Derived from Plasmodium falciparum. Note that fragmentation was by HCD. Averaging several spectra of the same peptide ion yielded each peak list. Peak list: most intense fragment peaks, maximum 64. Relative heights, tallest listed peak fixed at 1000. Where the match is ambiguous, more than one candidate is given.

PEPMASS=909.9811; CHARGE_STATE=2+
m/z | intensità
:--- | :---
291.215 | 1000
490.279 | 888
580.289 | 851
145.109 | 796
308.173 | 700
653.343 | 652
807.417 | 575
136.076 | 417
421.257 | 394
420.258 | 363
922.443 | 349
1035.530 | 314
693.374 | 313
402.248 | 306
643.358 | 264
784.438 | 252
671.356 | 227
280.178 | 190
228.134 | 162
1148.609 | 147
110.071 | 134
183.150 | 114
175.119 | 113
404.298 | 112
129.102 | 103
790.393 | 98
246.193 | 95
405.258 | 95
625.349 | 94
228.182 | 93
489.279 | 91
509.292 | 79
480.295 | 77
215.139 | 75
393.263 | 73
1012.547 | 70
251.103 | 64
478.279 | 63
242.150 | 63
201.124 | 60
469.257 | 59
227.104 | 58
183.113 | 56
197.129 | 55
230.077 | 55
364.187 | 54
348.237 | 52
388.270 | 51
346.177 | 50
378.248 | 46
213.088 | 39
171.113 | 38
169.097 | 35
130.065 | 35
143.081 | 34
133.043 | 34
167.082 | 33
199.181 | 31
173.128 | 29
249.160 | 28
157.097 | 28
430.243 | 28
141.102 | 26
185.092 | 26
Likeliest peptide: [iTRAQ4plex]-YISYLLDNLC[Carbamidomethyl]EK[iTRAQ4plex] (confident)
Modifications: an iTRAQ 4-plex tag on the N-terminus, carbamidomethylation on C10 and an iTRAQ 4-plex tag on K12; Molecular formula: C77[13C]6H131N17[15N]2O24S; Calculated monoisotopic mass: 1817.9477 Da; Stretches of unproven order: S3-Y4
Annotation:
| m/z | ion |
|---|---|
| 133.043 | C(cam) immonium |
| 136.076 | Y immonium |
| 145.109 | tag ion |
| 173.128 | internal IS-CO |
| 183.113 | internal IS-H2O |
| 201.124 | internal IS |
| 228.134 | internal NL |
| 230.077 | internal DN |
| 251.103 | internal SY |
| 280.178 | a1 |
| 291.215 | y1 |
| 308.173 | b1 |
| 346.177 | internal ISY-H2O |
| 364.187 | internal ISY |
| 393.263 | a2 |
| 402.248 | y2-H2O |
| 420.258 | y2 |
| 421.257 | b2 |
| 480.295 | a3 |
| 490.279 | b3-H2O |
| 580.289 | y3 |
| 643.358 | a4 |
| 653.343 | b4-H2O |
| 671.356 | b4 |
| 693.374 | y4 |
| 784.438 | b5 |
| 790.393 | y5-NH3 |
| 807.417 | y5 |
| 922.443 | y6 |
| 1012.547 | b7 |
| 1035.530 | y7 |
| 1148.609 | y8 |